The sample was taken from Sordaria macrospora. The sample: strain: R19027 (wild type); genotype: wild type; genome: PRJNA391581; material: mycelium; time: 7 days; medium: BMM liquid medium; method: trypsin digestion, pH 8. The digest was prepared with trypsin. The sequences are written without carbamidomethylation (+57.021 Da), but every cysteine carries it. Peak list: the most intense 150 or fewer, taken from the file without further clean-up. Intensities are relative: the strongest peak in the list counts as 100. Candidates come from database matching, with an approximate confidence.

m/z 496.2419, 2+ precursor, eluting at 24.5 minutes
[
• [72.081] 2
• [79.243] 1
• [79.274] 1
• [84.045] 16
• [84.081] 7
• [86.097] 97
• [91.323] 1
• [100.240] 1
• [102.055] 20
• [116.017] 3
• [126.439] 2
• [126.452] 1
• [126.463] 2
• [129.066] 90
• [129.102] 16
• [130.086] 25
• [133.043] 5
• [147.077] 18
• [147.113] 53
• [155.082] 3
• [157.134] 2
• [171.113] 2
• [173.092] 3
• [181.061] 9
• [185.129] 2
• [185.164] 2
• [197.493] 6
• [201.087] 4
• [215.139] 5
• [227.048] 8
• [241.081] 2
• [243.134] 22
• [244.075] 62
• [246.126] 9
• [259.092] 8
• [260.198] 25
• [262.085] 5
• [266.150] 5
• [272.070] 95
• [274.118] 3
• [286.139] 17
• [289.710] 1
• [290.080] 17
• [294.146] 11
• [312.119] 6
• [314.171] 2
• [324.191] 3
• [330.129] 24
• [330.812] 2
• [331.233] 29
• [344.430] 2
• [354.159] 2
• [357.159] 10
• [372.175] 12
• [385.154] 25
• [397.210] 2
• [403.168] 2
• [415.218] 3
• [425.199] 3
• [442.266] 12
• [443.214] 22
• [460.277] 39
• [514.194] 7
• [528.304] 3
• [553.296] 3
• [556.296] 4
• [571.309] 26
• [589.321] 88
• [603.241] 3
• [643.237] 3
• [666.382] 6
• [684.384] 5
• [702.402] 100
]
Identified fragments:
m/z 147.113: y1 +K
m/z 260.198: y2 +I
m/z 331.233: y3 +A
m/z 460.277: y4 +E
m/z 589.321: y5 +E
m/z 702.402: y6 +L
m/z 290.080: b2 +EC
m/z 403.168: b3 +L
m/z 129.102: y1-H2O
m/z 130.086: y1-NH3
m/z 442.266: y4-H2O
m/z 571.309: y5-H2O
m/z 684.384: y6-H2O
m/z 272.070: b2-H2O
m/z 385.154: b3-H2O
m/z 514.194: b4-H2O
m/z 643.237: b5-H2O
m/z 102.055: a1
m/z 262.085: a2
m/z 157.134: internal AI-CO
m/z 173.092: internal EA-CO
m/z 185.129: internal AI
m/z 201.087: internal EA
m/z 215.139: internal LE-CO
m/z 241.081: internal EE-H2O
m/z 243.134: internal LE
m/z 259.092: internal EE
m/z 312.119: internal EEA-H2O
m/z 314.171: internal EAI
m/z 330.129: internal EEA
m/z 372.175: internal LEE
m/z 443.214: internal LEEA
m/z 84.045: imm(E-H2O)
m/z 84.081: imm(K-NH3)
m/z 86.097: imm(L/I)
m/z 133.043: imm(C(cam))
Best hit: ECLEEAIK
How sure: very high
Mods: only the fixed ones; Elemental formula: C41H70N10O16S; Backbone bonds with an ion: 6 of 7; Organism: Sordaria macrospora; Measured neutral mass: 990.469 Da; Order not fixed by the main ion series: E1-C2